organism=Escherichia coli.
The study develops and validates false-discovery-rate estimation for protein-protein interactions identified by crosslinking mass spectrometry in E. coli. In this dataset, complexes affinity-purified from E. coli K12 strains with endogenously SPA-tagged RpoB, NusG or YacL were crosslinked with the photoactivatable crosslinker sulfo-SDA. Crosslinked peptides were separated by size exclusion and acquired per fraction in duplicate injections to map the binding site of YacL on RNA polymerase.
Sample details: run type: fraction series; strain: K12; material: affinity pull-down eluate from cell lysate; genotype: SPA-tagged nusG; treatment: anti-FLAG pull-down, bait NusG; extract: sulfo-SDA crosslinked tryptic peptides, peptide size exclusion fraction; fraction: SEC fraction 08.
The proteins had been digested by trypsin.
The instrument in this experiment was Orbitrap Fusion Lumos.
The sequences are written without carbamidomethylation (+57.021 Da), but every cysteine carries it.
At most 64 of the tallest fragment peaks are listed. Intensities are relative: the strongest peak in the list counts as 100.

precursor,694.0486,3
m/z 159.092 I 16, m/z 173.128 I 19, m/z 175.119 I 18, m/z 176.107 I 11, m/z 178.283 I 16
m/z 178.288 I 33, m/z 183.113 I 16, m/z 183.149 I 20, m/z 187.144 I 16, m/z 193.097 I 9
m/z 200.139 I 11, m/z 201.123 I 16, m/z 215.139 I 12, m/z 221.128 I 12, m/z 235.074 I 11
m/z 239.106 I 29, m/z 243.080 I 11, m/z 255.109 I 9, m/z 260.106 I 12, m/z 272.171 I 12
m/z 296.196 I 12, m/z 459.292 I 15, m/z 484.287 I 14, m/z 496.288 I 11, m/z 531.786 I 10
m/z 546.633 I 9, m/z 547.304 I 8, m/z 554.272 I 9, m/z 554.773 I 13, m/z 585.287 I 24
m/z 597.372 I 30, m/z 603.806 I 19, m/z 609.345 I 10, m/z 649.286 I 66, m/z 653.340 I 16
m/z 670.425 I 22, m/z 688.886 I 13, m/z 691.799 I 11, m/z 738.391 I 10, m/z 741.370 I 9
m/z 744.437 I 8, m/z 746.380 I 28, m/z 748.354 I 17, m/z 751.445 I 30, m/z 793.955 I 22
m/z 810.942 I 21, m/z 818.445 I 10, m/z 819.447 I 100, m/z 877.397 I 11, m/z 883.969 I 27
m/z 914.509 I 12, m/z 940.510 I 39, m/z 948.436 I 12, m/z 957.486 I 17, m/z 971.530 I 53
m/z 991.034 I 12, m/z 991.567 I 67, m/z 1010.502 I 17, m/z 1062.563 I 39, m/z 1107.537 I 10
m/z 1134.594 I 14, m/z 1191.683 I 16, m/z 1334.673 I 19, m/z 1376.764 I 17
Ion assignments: 175.119 = y1+; 744.437 = y7+; 819.447 = y15++; 883.969 = y16++; 940.510 = y17++; 991.034 = y18++; 201.123 = b2+; 183.113 = b2-H2O+; 296.196 = b3-H2O+; 173.128 = a2+; 496.288 = int. PLER
What it could be:
* VTLEPLERGFGHTLGNALR (prob. 90%)
Calculated monoisotopic mass: 2079.1225 Da | Mass error: +0.7 ppm | Taxon: Escherichia coli | Observed mass: 2079.124 Da | Residues the ladder does not order: P5-H12, T13-L18